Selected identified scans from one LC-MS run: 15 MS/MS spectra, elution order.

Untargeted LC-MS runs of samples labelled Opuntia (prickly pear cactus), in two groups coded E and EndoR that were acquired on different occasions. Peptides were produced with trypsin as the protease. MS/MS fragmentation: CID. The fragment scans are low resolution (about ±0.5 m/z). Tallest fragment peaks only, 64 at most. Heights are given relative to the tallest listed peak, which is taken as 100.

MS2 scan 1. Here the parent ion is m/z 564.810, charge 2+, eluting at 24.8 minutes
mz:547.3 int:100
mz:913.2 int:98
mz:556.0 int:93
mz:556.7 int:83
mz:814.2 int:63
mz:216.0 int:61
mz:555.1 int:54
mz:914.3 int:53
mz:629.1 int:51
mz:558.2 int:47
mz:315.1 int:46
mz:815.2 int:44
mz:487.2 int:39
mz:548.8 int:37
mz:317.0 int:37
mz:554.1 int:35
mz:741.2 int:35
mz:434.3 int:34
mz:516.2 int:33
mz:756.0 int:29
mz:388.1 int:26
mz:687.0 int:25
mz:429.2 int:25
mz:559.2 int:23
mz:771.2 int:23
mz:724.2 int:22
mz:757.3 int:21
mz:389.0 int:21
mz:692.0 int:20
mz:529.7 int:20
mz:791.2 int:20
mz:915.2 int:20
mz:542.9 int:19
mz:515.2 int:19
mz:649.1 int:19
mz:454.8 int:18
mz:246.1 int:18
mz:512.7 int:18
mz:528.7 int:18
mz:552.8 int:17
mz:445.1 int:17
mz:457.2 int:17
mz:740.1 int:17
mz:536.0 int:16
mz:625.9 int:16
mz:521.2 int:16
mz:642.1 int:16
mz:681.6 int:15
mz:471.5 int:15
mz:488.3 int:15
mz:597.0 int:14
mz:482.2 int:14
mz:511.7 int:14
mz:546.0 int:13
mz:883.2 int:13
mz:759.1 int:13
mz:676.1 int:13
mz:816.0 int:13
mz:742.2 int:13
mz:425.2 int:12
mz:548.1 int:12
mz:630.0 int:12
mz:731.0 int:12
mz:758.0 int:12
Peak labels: y2 +AR 246.1, y3 +A 317.0, y4 +A 388.1, y5 +V 487.2, y6 +A 558.2, y7 +A 629.1, y8 +Q 757.3, y9 +G 814.2, y10 +V 913.2, y10^2 457.2, y11^2 +Q 521.2, b2 +SQ 216.0, b3 +V 315.1, b7 642.1, b8 +V 741.2, b10 +AA 883.2, b5-18 482.2, b8-17 724.2, precursor-18^2 556.0, y5 13C 488.3, y6 13C 559.2, y7 13C 630.0, b8 13C 742.2, y10 13C 914.3
Plausible peptides:
* SQVGQAAVAAAR (prob. 99%)
Modified residues: none

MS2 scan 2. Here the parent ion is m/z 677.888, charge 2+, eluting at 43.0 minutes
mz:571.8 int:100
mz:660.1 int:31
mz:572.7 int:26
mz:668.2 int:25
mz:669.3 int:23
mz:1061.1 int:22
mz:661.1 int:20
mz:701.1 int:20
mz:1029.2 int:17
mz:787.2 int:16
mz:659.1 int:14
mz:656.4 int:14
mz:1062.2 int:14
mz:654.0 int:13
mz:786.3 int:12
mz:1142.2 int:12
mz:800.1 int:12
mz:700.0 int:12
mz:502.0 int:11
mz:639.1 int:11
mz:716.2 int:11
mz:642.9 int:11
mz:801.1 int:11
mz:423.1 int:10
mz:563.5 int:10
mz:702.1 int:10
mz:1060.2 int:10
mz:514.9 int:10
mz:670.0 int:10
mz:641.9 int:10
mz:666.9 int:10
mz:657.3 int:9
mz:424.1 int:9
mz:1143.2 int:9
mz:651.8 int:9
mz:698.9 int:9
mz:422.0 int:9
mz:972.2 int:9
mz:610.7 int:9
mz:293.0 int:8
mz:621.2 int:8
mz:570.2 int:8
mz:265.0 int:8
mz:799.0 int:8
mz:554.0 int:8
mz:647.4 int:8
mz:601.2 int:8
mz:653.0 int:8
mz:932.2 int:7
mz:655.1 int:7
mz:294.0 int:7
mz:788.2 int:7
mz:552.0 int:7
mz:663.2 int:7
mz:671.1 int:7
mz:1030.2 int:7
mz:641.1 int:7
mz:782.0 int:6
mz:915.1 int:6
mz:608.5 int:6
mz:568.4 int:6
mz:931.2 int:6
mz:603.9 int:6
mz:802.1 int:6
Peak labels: y4 502.0, y5 +V 601.2, y6 +D 716.2, y7 +A 787.2, y8 +Q 915.1, y9 +G 972.2, y10 +G 1029.2, y11^2 +L 571.8, b7 639.1, b5-18 422.0, y12^2 or b7-18 621.2, y7 13C 788.2, y10 13C 1030.2
Plausible peptides:
* IVLGGQADVNQLK (prob. 99%)
Modified residues: none

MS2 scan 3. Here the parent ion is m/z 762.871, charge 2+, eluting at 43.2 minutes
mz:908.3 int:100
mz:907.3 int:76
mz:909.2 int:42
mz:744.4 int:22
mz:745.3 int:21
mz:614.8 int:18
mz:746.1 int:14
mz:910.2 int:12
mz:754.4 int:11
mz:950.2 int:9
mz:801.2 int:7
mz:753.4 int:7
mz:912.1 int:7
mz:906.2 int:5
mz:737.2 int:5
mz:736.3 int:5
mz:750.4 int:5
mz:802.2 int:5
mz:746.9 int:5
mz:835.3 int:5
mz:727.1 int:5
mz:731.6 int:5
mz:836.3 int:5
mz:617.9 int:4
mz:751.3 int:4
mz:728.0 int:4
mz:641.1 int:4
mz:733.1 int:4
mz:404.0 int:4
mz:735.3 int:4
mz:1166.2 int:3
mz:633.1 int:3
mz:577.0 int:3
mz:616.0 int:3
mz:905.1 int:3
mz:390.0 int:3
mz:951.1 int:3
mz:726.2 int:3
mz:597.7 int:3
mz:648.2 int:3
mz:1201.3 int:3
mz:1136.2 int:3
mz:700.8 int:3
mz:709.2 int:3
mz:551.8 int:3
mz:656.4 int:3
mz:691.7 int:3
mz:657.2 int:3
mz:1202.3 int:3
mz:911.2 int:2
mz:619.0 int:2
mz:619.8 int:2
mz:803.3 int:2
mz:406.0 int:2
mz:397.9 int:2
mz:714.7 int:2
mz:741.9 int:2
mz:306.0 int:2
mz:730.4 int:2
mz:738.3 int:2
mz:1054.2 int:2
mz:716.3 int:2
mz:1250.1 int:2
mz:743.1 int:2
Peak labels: b8 907.3, b3-18 306.0
Plausible peptides:
* HGEFSTTFSAAIEK (prob. 90%)
Modified residues: none

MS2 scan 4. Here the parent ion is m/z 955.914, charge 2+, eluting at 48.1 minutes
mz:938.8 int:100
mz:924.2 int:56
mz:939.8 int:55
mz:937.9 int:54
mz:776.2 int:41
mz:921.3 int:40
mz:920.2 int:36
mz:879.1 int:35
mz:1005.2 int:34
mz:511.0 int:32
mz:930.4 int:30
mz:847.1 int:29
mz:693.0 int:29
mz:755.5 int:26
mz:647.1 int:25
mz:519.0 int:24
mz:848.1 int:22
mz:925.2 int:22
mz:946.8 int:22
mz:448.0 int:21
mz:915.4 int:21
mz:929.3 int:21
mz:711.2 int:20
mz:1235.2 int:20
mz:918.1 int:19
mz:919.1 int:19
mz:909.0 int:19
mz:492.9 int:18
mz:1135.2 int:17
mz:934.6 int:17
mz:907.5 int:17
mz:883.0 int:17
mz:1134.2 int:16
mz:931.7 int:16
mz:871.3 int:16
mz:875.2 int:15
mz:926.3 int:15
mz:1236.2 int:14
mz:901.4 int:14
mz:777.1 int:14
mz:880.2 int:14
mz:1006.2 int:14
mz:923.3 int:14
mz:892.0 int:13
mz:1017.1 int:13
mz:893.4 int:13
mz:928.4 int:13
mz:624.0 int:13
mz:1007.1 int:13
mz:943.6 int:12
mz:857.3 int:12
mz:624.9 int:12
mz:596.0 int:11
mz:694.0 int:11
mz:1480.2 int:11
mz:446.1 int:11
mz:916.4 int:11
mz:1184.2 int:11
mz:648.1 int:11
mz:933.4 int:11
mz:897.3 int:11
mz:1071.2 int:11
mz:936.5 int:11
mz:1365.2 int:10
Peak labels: y3 +WSR 448.0, y4 +A 519.0, y5 +Q 647.1, y6 +E 776.2, y7 +A 847.1, y8 +A 918.1, y9 +S 1005.2, y10 +E 1134.2, b7 777.1, b11 1135.2, precursor-18^2 946.8, y9 13C 1006.2
Plausible peptides:
* M(+15.99)GLNDETESAAEQAWSR (prob. 99%)
Modified residues: oxidation on M1

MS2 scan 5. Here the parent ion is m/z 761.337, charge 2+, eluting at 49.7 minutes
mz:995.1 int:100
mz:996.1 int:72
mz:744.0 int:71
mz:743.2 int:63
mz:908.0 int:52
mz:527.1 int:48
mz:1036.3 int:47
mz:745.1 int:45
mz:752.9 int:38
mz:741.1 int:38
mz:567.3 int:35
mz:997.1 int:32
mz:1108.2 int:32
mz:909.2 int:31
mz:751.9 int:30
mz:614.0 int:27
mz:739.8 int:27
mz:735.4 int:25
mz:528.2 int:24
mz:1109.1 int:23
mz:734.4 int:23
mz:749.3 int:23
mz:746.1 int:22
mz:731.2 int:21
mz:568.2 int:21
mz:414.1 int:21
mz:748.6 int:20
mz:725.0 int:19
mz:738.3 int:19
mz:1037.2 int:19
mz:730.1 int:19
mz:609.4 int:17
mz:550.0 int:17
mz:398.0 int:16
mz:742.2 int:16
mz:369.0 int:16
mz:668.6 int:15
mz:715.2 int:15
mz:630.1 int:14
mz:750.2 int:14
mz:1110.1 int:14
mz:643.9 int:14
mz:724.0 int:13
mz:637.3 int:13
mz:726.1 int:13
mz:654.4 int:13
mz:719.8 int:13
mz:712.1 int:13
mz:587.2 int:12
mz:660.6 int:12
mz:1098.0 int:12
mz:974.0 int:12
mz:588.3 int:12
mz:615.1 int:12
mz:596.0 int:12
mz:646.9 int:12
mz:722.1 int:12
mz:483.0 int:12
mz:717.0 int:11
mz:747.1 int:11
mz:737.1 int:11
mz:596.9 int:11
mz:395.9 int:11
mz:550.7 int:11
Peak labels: y6 724.0, y8 +PS 908.0, y9 +S 995.1, y10 +I 1108.2, b5 414.1, b6 +I 527.1, b7 +S 614.0, b5-18 395.9, b7-18 596.0, precursor-18^2 751.9, precursor-17^2 752.9, b7 13C 615.1, y8 13C 909.2, y9 13C 996.1, y10 13C 1109.1
Plausible peptides:
* AGADVISPSDMMDGR (prob. 90%)
Modified residues: none

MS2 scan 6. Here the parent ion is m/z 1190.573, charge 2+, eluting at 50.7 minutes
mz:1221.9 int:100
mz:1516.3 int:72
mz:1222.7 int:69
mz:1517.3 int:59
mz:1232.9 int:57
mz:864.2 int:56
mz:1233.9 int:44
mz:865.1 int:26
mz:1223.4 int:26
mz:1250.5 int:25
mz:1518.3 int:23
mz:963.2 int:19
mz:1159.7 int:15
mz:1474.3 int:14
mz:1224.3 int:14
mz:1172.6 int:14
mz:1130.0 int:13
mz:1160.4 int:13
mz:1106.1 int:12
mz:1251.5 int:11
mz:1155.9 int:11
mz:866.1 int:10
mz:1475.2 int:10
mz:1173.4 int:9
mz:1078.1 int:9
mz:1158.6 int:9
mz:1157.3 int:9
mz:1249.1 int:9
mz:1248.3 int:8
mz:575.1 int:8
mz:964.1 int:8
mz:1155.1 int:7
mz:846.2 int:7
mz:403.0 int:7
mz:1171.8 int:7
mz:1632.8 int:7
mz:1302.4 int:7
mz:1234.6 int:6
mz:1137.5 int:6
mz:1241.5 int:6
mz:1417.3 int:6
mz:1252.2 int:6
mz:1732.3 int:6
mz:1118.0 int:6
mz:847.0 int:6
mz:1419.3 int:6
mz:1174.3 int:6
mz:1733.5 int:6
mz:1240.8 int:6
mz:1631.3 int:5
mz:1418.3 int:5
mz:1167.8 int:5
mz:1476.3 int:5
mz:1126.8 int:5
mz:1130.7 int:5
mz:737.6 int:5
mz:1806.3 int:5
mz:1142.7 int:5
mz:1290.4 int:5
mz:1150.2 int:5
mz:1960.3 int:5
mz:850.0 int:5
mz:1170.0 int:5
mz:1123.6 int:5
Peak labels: y6 575.1, y8 +C(+57.02)D 850.0, y9 +L 963.2, y10 +D 1078.1, y12 +VL 1290.4, y13 +E 1419.3, y14 +P 1516.3, y15 +D 1631.3, b7 864.2, b11 1302.4, b12 +D 1417.3, b7-18 846.2, b7 13C 865.1, y9 13C 964.1, b12 13C 1418.3, y14 13C 1517.3
Plausible peptides:
* KYEVQTDPEVLDLC(+57.02)DTAAGQK (prob. 99%)
Modified residues: carbamidomethylation on C14

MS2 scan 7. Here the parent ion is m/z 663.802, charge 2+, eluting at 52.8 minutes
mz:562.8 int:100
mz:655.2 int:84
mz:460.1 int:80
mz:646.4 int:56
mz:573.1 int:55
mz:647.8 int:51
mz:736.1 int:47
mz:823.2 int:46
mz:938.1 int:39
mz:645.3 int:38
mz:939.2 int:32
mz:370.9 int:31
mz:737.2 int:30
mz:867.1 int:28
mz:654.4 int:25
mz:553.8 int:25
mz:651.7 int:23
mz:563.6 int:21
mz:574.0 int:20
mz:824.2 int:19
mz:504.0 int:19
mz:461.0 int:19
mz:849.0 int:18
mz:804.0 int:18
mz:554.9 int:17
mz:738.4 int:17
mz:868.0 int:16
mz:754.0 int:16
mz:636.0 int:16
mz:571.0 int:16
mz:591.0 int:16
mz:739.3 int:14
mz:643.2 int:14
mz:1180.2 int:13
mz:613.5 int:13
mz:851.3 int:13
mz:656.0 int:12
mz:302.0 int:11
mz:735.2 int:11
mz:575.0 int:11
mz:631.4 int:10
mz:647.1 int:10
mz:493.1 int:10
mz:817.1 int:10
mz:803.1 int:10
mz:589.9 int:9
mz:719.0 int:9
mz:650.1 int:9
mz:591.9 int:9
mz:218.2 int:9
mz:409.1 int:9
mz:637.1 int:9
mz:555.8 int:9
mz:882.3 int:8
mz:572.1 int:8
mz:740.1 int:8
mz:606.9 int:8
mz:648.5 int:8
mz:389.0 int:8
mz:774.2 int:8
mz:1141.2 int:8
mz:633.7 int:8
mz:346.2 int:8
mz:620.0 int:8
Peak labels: y3 +QAK 346.2, y4 +N 460.1, y5 +L 573.1, y6 +Y 736.1, y7 +S 823.2, y8 +D 938.1, y9^2 +W 562.8, b3 +DSW 389.0, b4 +D 504.0, b5 +S 591.0, b6 +Y 754.0, b7 +L 867.1, b10 +NQA 1180.2, b3-18 370.9, b7-18 849.0, precursor-18^2 654.4, y4 13C 461.0, y5 13C 574.0, y7 13C 824.2, b7 13C 868.0
Plausible peptides:
* DSWDSYLNQAK (prob. 99%)
Modified residues: none

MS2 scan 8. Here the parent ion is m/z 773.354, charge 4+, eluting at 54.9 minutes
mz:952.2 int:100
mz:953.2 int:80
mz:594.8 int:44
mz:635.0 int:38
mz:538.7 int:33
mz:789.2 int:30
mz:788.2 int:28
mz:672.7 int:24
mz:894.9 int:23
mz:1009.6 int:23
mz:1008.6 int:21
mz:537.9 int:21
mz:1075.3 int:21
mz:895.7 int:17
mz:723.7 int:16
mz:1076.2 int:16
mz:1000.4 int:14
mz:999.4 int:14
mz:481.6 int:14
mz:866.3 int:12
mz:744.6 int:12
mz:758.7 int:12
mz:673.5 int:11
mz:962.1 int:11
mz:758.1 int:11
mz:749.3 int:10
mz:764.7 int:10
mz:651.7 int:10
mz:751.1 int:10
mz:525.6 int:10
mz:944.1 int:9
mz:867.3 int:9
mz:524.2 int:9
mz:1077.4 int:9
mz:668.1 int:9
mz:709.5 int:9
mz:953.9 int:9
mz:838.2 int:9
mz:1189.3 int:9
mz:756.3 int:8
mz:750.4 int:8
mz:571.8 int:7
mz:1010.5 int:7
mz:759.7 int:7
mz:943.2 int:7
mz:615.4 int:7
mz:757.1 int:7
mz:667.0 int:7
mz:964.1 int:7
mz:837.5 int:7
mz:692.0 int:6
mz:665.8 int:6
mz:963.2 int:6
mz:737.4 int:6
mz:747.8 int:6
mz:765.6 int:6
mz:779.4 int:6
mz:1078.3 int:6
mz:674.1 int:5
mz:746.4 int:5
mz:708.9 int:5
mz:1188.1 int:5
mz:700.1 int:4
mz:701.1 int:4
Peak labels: y5 674.1, y6 +D 789.2, y13^2 723.7, y14^2 +E 788.2, y15^2 +V 838.2, y16^2 +G 866.3, y17^2 +G 894.9, y18^2 +N 952.2, y18^3 635.0, y19^2 +I 1008.6, y19^3 672.7, b9 962.1, b10 +I 1075.3, b11^2 +I 594.8, b14^2 +NGG 708.9, b15^2 +V 758.7, b15-18^2 749.3, b9 13C 963.2, b10 13C 1076.2
Plausible peptides:
* VPGYGLC(+57.02)TNIINGGVEC(+57.02)GGNGPDDRVEDR (prob. 90%)
Modified residues: carbamidomethylation on C7 and carbamidomethylation on C17

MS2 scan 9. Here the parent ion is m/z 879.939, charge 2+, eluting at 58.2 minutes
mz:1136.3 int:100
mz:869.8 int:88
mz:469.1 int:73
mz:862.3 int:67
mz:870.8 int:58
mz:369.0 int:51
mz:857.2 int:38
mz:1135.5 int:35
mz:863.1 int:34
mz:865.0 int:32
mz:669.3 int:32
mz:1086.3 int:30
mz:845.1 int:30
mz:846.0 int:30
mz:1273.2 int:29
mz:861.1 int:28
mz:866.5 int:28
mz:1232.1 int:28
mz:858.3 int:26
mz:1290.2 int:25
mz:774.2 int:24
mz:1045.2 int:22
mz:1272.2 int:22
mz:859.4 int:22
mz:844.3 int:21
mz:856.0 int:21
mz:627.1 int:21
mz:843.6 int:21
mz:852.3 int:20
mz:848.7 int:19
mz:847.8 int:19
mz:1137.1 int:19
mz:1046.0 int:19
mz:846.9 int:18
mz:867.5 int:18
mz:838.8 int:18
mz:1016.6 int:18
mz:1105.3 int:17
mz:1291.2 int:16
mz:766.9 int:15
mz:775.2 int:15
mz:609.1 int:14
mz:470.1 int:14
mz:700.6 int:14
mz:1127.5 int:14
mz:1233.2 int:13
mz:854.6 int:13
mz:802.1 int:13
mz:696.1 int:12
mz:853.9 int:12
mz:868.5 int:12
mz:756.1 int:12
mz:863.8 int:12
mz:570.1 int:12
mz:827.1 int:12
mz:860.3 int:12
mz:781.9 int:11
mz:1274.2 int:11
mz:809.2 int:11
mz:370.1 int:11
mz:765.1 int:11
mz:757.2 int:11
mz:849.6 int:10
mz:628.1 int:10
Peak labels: y4 469.1, y5 +T 570.1, y6 +G 627.1, y7 +F 774.2, y8 +A 845.1, y10 +SL 1045.2, b13 1290.2, y6-18 609.1, y7-18 756.1, b7-18 696.1, y4 13C 470.1, y6 13C 628.1, y7 13C 775.2, y10 13C 1046.0, b13 13C 1291.2
Plausible peptides:
* SYGGYSVSLAFGTPPQK (prob. 90%)
Modified residues: none

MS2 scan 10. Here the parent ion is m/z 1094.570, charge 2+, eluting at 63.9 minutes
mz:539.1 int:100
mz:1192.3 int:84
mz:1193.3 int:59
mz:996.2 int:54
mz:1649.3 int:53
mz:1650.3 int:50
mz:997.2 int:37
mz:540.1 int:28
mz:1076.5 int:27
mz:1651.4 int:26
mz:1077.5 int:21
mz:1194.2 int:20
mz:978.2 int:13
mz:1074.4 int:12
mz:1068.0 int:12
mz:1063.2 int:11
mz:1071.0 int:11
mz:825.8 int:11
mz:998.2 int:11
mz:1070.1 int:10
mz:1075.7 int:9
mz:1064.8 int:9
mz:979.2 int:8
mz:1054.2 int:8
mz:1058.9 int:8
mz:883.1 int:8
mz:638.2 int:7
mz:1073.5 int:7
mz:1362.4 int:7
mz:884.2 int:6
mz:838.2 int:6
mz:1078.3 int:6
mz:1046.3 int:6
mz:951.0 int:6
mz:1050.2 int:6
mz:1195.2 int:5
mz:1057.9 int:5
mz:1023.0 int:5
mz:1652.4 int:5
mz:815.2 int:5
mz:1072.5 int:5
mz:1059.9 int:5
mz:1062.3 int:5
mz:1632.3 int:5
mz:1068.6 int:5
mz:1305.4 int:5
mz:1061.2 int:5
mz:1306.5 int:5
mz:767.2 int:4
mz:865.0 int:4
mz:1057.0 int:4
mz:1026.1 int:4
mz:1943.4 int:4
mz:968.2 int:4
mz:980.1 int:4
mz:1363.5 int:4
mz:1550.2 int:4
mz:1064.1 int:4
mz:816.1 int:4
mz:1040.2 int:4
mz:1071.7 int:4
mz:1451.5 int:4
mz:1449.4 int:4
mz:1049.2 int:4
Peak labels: y5 539.1, y6 +V 638.2, y7 +E 767.2, y8 +A 838.2, y11 +PEQ 1192.3, y12 +I 1305.4, y13 +G 1362.4, y19^2 1058.9, b8 883.1, b9 +I 996.2, b9-18 978.2, a9 968.2, y5 13C 540.1, b9-18 13C 979.2, b9 13C 997.2, y11 13C 1193.3, y12 13C 1306.5, y13 13C 1363.5
Plausible peptides:
* AVEYLYSGIPEQAEVPPVAR (prob. 99%)
Modified residues: none

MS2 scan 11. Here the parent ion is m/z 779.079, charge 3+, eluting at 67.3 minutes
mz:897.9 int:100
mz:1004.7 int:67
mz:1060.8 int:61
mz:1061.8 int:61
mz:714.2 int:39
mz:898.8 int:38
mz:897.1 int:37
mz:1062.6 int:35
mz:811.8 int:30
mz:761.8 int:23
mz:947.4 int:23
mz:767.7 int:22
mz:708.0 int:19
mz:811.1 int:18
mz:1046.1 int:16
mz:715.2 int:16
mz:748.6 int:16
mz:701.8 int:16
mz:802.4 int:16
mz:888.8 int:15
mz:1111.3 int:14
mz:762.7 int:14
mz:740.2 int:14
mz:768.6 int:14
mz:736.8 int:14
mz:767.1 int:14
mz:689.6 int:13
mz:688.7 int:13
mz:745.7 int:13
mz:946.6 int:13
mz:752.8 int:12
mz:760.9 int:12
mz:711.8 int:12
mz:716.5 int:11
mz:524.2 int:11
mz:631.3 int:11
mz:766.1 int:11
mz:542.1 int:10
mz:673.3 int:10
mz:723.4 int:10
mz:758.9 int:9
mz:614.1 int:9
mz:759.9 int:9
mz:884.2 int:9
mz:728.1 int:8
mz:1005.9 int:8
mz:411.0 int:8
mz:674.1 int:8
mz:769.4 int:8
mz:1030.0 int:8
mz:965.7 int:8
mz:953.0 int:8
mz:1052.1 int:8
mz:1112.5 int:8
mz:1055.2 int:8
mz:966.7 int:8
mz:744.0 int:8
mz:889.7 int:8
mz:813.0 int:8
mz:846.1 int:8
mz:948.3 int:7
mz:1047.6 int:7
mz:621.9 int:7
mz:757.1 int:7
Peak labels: y6 714.2, y16^2 897.9, y18^2 +DV 1004.7, y19^2 +L 1060.8, b15^2 811.8, y6 13C 715.2
Plausible peptides:
* ITLDVPSEHIALSNMPVIEEK (prob. 99%)
Modified residues: none

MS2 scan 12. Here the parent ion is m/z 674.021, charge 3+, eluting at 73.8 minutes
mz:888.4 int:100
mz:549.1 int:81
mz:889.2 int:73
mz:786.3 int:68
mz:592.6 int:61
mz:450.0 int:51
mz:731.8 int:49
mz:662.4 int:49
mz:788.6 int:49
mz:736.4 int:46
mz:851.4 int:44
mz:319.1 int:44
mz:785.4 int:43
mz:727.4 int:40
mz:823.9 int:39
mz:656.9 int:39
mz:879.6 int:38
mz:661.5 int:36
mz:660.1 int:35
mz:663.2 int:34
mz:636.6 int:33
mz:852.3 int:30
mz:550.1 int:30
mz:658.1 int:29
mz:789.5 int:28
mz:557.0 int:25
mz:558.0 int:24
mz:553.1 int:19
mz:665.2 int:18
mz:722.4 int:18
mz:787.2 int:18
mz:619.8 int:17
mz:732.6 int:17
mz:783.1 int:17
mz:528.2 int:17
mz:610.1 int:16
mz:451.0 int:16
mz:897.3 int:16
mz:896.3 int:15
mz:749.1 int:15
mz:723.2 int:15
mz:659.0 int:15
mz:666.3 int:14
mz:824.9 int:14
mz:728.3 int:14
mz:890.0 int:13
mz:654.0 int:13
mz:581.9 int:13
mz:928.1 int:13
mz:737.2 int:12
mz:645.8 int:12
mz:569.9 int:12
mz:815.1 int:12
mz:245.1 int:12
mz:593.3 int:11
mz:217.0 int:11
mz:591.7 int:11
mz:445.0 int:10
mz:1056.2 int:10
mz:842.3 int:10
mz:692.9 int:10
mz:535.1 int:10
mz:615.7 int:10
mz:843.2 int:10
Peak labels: y3 +GSR 319.1, y4 +M 450.0, y5 +V 549.1, y6 +I 662.4, y10^2 553.1, y11^2 +L 610.1, y13^2 +ED 731.8, y14^2 +I 788.6, y15^2 +A 823.9, y16^2 +E 888.4, y16^3 592.6, b2 +LM 245.1, b4 +EA 445.0, b13^2 736.4, b14^2 +V 786.3, b15^2 +M 851.4, b8-18 897.3, b10-18^2 569.9, b13-18^2 727.4, b15-18^2 842.3, a2 217.0, b11^2 or y17^3 636.6, y4 13C 451.0, y5 13C 550.1
Plausible peptides:
* LMEAIEDLKLDSIVMGSR (prob. 99%)
Modified residues: none

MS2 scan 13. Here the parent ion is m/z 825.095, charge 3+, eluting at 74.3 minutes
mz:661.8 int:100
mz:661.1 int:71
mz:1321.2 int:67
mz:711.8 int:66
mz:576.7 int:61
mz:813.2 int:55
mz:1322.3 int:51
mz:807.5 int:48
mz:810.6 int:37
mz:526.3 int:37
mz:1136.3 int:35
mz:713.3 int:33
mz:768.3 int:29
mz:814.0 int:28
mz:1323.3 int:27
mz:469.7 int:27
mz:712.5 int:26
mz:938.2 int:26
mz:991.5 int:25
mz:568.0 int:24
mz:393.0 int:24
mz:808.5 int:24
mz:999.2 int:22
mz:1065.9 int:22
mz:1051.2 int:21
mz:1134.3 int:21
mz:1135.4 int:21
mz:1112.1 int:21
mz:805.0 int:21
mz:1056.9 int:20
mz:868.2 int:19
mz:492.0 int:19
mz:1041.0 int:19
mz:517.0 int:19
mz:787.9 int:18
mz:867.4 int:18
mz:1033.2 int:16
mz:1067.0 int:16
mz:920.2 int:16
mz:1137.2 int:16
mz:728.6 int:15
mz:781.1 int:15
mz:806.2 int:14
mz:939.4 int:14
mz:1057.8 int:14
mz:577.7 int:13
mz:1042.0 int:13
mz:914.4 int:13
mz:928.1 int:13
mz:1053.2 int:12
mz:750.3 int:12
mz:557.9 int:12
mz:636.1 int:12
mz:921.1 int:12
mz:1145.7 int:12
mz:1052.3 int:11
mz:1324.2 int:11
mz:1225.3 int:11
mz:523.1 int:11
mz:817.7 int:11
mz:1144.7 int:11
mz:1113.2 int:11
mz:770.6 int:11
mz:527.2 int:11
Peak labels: y3 +MDK 393.0, y4 +V 492.0, y11 1321.2, y11^2 661.1, y12^2 +T 711.8, y13^2 +L 768.3, y14^2 +V 817.7, y15^2 +V 867.4, y19^2 1065.9, y21^2 +SA 1144.7, b10 938.2, b11 +L 1051.2, b11^2 526.3, b12^2 +T 576.7, b16^2 813.2, b19^2 +QEV 991.5, b20^2 +V 1041.0, b10-18 920.2, b10-18 13C 921.1, b10 13C 939.4, b11 13C 1052.3, y11 13C 1322.3
Plausible peptides:
* IASAPSNVVVLTPDNFQEVVMDK (prob. 90%)
Modified residues: none

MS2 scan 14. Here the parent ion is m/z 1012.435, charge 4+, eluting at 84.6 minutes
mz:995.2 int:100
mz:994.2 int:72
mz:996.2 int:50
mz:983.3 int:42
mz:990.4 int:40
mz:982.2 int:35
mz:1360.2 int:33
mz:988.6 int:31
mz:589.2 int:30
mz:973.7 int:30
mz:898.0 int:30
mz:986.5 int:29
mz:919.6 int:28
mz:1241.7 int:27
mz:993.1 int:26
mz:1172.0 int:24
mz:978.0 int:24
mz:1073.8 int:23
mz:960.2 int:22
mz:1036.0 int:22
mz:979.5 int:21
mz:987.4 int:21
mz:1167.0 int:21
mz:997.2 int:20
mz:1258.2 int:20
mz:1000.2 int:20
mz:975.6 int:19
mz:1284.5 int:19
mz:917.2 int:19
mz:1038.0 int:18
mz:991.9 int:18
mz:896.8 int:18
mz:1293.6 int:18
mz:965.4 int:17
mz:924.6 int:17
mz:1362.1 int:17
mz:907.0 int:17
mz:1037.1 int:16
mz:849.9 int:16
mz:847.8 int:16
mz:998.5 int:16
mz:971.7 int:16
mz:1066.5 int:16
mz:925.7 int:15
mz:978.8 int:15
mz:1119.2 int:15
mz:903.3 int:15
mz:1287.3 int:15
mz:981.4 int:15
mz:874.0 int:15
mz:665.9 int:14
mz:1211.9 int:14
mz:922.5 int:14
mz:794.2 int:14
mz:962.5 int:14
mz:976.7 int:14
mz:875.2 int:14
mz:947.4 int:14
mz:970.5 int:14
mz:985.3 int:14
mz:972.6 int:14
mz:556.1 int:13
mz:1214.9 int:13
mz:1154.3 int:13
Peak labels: y5 589.2, y8 +DDY 982.2, y17^2 988.6, y18^2 +V 1038.0, y8-17 965.4
Plausible peptides:
* SFNEGC(+57.02)DGGLM(+15.99)DYAYEFVVQNHGIDTEDDYPFLGR (prob. 90%)
Modified residues: carbamidomethylation on C6 and oxidation on M11

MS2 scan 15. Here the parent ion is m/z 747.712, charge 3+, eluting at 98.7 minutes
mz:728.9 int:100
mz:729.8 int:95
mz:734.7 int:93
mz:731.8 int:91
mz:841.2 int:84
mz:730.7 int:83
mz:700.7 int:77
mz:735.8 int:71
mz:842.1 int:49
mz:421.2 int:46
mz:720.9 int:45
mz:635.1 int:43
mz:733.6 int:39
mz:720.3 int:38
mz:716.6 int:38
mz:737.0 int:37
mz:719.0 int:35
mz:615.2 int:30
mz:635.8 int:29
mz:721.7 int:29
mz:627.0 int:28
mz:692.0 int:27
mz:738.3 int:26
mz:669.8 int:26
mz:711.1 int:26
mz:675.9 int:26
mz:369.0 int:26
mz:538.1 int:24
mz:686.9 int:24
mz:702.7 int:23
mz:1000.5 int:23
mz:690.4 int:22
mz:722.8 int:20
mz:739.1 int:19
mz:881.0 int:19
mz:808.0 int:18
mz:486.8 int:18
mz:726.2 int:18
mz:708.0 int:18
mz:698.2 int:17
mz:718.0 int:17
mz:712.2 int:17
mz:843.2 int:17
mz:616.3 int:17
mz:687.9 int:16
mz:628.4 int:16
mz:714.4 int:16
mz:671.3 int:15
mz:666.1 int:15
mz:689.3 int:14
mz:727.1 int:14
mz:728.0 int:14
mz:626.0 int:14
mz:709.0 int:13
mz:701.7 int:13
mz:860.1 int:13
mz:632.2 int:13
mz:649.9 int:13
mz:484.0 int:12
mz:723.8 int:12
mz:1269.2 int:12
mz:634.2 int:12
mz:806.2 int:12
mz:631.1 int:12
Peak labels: y7 841.2, y7^2 421.2, y8^2 +M 486.8, y11^2 +IGL 628.4, b7 711.1, b12^2 635.1, b13^2 +M 700.7, b15^2 +PL 806.2, b13-18^2 692.0, y7 13C 842.1
Plausible peptides:
* ESPGGPWQFIGLMPLFDPPR (prob. 90%)
Modified residues: none